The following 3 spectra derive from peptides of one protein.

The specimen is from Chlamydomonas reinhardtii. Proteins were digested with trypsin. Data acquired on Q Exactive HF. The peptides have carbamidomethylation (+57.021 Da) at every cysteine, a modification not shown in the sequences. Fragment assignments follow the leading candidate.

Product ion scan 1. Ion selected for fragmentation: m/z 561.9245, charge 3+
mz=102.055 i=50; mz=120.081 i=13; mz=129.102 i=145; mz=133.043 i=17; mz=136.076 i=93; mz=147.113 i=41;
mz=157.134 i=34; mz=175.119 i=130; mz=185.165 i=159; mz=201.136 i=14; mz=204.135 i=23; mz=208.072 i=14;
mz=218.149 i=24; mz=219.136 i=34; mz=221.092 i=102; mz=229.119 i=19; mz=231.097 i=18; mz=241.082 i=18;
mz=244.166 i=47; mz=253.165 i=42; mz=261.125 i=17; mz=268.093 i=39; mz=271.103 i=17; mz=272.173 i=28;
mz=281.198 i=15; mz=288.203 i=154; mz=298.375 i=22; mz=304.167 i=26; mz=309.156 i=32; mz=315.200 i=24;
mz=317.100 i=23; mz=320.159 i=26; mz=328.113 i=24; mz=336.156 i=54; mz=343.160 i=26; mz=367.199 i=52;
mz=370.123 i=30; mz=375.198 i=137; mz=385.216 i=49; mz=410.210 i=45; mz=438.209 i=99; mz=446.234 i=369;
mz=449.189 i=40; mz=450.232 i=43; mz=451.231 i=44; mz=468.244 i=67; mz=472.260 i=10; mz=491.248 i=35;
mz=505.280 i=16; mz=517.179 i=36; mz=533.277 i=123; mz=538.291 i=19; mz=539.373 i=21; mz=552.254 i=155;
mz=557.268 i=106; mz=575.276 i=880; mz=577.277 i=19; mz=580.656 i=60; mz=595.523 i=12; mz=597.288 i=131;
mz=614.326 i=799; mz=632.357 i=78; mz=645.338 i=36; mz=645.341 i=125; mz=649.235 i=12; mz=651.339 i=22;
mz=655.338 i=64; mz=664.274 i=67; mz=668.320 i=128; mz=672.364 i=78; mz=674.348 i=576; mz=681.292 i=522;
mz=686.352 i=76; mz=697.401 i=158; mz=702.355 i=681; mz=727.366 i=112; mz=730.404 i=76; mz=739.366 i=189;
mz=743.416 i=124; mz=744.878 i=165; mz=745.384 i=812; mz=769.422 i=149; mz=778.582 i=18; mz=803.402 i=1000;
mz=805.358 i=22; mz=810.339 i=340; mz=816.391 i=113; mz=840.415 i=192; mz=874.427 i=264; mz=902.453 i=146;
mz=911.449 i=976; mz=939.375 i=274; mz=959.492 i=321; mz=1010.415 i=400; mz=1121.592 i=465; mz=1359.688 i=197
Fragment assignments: 175.119 [y_1 +R]; 304.167 [y_2 +E]; 375.198 [y_3 +A]; 446.234 [y_4 +A]; 575.276 [y_5 +E]; 674.348 [y_6 +V]; 745.384 [y_7 +A]; 874.427 [y_8 +E]; 438.209 [b_5]; 552.254 [b_6 +N]; 681.292 [b_7 +E]; 810.339 [b_8 +E]; 939.375 [b_9 +E]; 1010.415 [b_10 +A]; 557.268 [y_5-H2O]; 727.366 [y_7-H2O]; 664.274 [b_7-NH3]; 343.160 [internal-VNE]; 102.055 [Imm-E]
Assignment: SHGGVNEEEAVEAAER (secure, 99%)

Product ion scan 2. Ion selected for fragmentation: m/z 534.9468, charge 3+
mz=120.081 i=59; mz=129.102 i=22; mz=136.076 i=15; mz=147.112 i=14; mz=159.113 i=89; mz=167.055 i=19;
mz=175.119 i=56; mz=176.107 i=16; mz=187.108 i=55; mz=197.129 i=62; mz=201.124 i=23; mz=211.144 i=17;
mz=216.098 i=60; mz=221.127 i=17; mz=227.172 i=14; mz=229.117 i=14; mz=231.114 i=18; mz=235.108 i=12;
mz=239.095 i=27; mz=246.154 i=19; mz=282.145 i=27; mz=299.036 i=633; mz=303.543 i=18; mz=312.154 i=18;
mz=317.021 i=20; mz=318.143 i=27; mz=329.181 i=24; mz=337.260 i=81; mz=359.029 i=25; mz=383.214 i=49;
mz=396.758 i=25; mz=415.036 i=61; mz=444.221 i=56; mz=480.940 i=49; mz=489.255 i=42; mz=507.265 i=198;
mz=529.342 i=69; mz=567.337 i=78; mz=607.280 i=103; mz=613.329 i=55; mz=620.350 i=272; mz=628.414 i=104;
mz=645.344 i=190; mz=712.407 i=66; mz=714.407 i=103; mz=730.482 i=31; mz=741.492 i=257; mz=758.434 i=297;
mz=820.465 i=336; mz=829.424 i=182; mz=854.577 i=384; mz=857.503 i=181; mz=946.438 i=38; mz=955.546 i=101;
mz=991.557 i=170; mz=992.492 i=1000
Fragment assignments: 175.119 [y_1 +R]; 246.154 [y_2 +A]; 383.214 [y_3 +H]; 567.337 [y_5 +AL]; 714.407 [y_6 +F]; 829.424 [y_7 +D]; 992.492 [y_8 +Y]; 187.108 [b_2 +SV]; 159.113 [a_2]; 120.081 [Imm-F]; 136.076 [Imm-Y]
Assignment: SVEVPVYDFALHAR (secure, 99%)

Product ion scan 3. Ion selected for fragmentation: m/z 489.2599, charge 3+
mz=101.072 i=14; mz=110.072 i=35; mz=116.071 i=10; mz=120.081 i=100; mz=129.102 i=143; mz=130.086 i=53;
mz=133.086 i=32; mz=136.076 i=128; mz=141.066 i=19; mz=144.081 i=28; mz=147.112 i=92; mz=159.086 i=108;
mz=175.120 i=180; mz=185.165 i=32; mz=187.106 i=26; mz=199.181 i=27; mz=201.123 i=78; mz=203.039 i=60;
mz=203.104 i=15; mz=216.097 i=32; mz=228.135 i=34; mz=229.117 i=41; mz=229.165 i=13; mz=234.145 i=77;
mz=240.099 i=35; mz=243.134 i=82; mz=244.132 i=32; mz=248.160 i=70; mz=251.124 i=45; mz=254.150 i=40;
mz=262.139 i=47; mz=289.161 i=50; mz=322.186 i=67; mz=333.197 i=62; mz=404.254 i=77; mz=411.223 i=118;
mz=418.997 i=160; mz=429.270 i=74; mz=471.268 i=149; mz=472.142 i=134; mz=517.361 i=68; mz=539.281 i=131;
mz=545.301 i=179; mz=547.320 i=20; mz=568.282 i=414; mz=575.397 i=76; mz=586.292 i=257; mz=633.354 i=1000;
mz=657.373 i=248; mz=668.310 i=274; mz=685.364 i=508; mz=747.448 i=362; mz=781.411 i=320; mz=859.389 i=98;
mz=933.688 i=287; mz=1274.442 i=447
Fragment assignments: 147.112 [y_1 +K]; 248.160 [y_2 +T]; 411.223 [y_3 +Y]; 539.281 [y_4 +Q]; 781.411 [y_6 +IE]; 586.292 [b_6]; 685.364 [b_7 +V]; 129.102 [y_1-H2O]; 130.086 [y_1-NH3]; 116.071 [y_2-NH3++]; 568.282 [b_6-H2O]; 101.072 [Imm-Q]; 136.076 [Imm-Y]
Assignment: GRDVASVIEQYTK (secure, 99%)

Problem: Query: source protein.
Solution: Uridine kinase (CHLRE_16g681850v5, A0A2K3CV13).

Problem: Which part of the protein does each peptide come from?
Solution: SHGGVNEEEAVEAAER (5-20), SVEVPVYDFALHAR (115-128), GRDVASVIEQYTK (184-196).

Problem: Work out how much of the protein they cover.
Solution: 9%, that is 43 of 455 residues.